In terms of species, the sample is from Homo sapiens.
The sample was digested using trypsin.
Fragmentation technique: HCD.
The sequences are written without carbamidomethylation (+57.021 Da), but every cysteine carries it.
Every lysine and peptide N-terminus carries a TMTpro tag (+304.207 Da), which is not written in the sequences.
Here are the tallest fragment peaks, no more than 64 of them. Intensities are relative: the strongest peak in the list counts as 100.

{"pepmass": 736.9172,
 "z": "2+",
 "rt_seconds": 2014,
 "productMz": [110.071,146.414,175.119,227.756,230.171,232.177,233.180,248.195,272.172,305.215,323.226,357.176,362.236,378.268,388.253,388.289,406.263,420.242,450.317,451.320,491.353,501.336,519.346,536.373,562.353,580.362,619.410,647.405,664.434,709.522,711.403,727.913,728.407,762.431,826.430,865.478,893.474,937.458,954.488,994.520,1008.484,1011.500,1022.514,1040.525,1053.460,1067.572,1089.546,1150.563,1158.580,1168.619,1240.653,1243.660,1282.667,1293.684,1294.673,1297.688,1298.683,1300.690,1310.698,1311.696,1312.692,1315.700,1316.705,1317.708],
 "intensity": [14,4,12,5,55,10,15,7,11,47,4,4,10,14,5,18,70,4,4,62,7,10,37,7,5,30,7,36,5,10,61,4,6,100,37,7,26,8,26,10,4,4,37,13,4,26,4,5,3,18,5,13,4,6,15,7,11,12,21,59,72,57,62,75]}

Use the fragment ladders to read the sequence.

For precursor m/z 736.9172 and charge 2+: neutral mass 1471.820 Da.

Here is the y series, read from the C-terminus and starting from water plus a proton (19.018):
y1 451.320: +432.302 = K(+304.21)
y2 580.362: +129.042 = E
y3 711.403: +131.041 = M
y4 826.430: +115.027 = D
y5 954.488: +128.058 = Q
y6 1067.572: +113.084 = L/I
Intact peptide (MH+) less the final y ion: 405.26 = T with the terminal +304.21

b series, reading in from the N-terminus, initial value a proton (1.007):
b1 406.263: +405.256 = T with the terminal +304.21
b2 519.346: +113.083 = L/I
b3 647.405: +128.059 = Q
b4 762.431: +115.026 = D
b5 893.474: +131.043 = M
b6 1022.514: +129.040 = E
Whole peptide (MH+, less water) minus the last b ion: 432.30 = K(+304.21)

Match: TLQDMEK, calculated mass 1471.820 Da. Note that the steps do not separate L from I.

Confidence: firm
Fragment annotation: {"cleaved tag": 305.215, "int(LQD)": 357.176, "a1": 378.268, "b1": 406.263, "y1": 451.320, "a2": 491.353, "b2-H2O": 501.336, "b2": 519.346, "y2-H2O": 562.353, "y2": 580.362, "a3": 619.410, "b3": 647.405, "y3": 711.403, "precursor-H2O(2+)": 727.913, "precursor-NH3(2+)": 728.407, "b4": 762.431, "y4": 826.430, "a5": 865.478, "b5": 893.474, "y5-NH3": 937.458, "y5": 954.488, "a6": 994.520, "b6": 1022.514, "y6": 1067.572}